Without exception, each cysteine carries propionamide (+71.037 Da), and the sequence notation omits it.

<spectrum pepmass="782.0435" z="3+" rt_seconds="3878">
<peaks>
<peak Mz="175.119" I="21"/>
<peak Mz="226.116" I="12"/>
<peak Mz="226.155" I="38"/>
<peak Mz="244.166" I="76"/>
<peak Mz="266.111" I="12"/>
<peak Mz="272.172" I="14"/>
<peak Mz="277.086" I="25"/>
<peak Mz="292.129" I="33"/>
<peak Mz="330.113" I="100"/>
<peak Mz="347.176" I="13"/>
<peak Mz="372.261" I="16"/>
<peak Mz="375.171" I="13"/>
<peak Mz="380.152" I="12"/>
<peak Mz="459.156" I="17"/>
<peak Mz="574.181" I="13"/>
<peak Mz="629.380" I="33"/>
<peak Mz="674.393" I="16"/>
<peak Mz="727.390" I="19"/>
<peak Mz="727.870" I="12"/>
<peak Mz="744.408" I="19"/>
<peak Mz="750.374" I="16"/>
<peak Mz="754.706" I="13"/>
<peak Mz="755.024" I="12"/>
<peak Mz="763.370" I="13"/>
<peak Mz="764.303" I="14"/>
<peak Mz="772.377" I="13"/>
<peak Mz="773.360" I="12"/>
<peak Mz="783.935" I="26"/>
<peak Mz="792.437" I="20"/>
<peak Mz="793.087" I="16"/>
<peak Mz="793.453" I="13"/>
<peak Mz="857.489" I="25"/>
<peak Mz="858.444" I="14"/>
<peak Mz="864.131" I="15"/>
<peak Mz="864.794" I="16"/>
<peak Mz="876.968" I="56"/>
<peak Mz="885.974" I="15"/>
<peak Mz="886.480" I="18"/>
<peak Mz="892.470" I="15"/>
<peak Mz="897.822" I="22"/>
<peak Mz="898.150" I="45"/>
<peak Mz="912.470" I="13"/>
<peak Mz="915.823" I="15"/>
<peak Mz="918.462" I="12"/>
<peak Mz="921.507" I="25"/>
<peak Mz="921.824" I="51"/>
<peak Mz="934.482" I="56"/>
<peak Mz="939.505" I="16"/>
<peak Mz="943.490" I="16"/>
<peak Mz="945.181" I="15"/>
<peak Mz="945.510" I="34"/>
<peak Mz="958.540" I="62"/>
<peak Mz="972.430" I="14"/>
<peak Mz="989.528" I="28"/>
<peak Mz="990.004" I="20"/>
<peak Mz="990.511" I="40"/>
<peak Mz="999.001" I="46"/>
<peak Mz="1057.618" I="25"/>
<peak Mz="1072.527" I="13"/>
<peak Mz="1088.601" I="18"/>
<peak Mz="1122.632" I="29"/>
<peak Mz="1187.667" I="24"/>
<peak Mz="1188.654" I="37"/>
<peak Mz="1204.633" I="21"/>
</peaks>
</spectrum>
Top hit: unidentified
Measured neutral mass: 2343.109 Da

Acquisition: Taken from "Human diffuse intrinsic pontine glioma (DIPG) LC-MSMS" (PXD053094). Sample from Homo sapiens. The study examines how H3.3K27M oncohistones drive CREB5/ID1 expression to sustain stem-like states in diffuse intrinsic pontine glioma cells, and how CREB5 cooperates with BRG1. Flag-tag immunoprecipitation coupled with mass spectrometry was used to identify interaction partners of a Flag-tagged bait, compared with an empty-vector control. Recorded for this sample: material: anti-Flag immunoprecipitate from whole-cell lysate; extract: Flag affinity pull-down, SDS-PAGE gel bands. Cleavage enzyme: trypsin. Note that the data were acquired on Q Exactive HF with HCD fragmentation.